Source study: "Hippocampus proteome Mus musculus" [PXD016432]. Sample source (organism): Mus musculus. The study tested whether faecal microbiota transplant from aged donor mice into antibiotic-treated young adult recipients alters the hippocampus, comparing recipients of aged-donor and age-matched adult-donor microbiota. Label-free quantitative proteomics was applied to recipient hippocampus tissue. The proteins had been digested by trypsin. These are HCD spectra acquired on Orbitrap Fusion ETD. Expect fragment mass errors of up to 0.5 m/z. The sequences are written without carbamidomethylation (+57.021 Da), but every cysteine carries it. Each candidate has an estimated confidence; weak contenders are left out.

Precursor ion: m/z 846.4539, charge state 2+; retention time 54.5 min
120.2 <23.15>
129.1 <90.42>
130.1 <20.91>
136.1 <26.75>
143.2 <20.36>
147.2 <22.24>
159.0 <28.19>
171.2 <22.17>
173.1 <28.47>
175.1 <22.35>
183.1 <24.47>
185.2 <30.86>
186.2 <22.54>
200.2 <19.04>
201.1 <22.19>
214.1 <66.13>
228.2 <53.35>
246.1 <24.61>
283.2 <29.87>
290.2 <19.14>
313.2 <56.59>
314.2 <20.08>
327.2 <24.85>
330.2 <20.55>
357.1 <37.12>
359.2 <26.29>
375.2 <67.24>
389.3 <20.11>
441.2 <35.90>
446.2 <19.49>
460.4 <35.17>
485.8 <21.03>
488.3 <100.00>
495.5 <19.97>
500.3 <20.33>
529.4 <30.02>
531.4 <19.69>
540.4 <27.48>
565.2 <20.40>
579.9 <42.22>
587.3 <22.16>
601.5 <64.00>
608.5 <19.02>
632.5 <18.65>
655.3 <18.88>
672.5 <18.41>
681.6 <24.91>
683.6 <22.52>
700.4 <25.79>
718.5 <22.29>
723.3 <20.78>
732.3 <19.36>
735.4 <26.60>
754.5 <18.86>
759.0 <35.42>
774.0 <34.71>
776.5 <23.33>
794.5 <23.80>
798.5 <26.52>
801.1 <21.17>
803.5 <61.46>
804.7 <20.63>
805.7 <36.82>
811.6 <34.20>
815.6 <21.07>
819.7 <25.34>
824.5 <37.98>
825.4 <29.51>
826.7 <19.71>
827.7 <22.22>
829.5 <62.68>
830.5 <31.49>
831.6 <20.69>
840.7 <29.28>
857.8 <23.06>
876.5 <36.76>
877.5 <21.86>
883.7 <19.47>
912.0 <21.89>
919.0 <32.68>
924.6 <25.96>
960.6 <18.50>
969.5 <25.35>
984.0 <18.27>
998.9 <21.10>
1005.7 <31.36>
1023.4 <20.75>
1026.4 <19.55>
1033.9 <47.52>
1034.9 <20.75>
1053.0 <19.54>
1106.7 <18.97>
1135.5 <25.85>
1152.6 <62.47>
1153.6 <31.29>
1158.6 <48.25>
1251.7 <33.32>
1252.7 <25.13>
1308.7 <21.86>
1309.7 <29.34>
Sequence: [+43.0058]-AVVQVFEGTSGIDAKK - very likely
PTMs: carbamylation on the N-terminus; Chemical formula: C74H122N20O25; Calculated mass: 1690.8890 Da; Error: +2.5 ppm; Matched intensity: 22%; Species: Mus musculus; Residues the ladder does not order: A1-V2, G8-T9, S10-K15
Fragment matches: 120.2 (immonium F); 129.1 (y1-H2O); 147.2 (y1); 214.1 (b2); 313.2 (b3); 441.2 (b4); 540.4 (b5); 700.4 (y7-H2O); 718.5 (y7); 876.5 (y9); 877.5 (y9 M+1); 1005.7 (y10); 1135.5 (y11-NH3); 1152.6 (y11); 1153.6 (y11 M+1); 1251.7 (y12); 1252.7 (y12 M+1)